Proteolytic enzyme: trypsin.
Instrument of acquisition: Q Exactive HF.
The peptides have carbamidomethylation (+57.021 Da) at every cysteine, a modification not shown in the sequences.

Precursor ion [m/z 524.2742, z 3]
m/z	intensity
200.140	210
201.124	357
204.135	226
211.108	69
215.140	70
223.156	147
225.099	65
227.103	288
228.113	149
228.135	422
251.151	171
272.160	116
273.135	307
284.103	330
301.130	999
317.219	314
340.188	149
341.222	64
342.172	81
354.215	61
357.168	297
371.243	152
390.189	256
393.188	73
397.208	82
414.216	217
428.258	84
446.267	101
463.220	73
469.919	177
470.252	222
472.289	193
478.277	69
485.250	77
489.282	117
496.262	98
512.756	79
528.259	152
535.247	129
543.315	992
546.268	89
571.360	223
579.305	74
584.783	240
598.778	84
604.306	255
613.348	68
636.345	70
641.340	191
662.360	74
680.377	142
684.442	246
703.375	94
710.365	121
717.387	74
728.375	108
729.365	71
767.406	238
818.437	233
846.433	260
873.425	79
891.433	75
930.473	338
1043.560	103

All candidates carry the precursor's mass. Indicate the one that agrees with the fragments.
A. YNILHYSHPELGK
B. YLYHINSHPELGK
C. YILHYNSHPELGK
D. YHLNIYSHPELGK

D - YHLNIYSHPELGK. Count the b and y ions that match: 10 for A, 8 for B, 8 for C and 15 for D.

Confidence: confident
Marked peaks: 200.140 is internal-LN-CO; 204.135 is y2; 223.156 is internal-HL-CO; 225.099 is internal-SH; 227.103 is internal-PE; 228.135 is internal-LN; 251.151 is internal-HL; 272.160 is y5^2; 273.135 is a2; 301.130 is b2; 317.219 is y3; 340.188 is internal-PEL; 341.222 is internal-LNI; 397.208 is internal-PELG; 414.216 is b3; 428.258 is y4-H2O; 446.267 is y4; 469.919 is y12^3; 470.252 is y12^3 iso1; 478.277 is internal-HLNI; 528.259 is b4; 543.315 is y5; 579.305 is y10^2; 613.348 is a5; 641.340 is b5; 662.360 is y6-H2O; 680.377 is y6; 767.406 is y7; 873.425 is b7-H2O; 891.433 is b7; 930.473 is y8; 1043.560 is y9